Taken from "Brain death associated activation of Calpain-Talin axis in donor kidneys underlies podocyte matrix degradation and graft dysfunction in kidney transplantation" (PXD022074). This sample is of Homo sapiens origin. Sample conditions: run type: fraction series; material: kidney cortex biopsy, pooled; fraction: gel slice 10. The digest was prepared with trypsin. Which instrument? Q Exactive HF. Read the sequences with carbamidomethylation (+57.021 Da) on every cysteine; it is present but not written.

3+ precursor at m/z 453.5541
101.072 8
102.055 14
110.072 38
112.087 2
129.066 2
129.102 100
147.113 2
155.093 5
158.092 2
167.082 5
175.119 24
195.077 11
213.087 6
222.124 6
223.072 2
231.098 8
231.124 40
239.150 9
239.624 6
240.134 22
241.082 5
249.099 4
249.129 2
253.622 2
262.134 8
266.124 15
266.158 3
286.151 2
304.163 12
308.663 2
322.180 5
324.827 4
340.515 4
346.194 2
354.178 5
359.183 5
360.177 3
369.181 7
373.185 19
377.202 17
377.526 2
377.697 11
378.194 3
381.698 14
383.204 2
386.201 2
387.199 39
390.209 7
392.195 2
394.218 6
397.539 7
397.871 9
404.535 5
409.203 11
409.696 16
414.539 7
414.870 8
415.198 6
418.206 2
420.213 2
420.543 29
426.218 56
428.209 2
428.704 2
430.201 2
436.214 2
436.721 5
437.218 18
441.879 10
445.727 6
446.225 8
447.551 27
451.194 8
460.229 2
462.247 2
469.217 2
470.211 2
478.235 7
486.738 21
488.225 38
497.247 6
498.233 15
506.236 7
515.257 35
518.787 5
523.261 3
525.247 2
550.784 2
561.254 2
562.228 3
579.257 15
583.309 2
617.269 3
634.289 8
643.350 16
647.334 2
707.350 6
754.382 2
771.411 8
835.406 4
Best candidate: EEKHQKQM(ox)ER
Conf.: 0.99
Other contenders: none in contention
Mods: oxidation on M8 | Molecular formula: C54H91N19O20S | Monoisotopic mass: 1357.6408 Da | Bond coverage: 8 of 9 | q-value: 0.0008 | Protein: Moesin (MSN, P26038) | Position in protein: 311-320 | Protein's organism: Homo sapiens | Neutral mass: 1357.640 Da | Order not fixed by the main ion series: none
Matched peaks: 175.12: y1, 304.16: y2, 451.19: y3, 579.26: y4, 707.35: y5, 354.18: y5^2, 835.41: y6, 418.21: y6^2, 486.74: y7^2, 324.83: y7^3, 550.78: y8^2, 158.09: y1-NH3, 286.15: y2-H2O, 387.20: y3-CH4SO, 515.26: y4-CH4SO, 561.25: y4-H2O, 562.23: y4-NH3, 643.35: y5-CH4SO, 322.18: y5-CH4SO^2, 771.41: y6-CH4SO, 409.20: y6-H2O^2, 409.70: y6-NH3^2, 518.79: y8-CH4SO^2, 241.08: b2-H2O, 369.18: b3-H2O, 506.24: b4-H2O, 253.62: b4-H2O^2, 634.29: b5-H2O, 381.70: b6-H2O^2, 445.73: b7-H2O^2, 446.23: b7-NH3^2, 102.06: a1, 231.10: a2, 447.55: p-H2O^3, 394.22: int. KHQ, 523.26: int. EKHQ, 101.07: immonium Q, 110.07: immonium H, 112.09: immonium R-NH3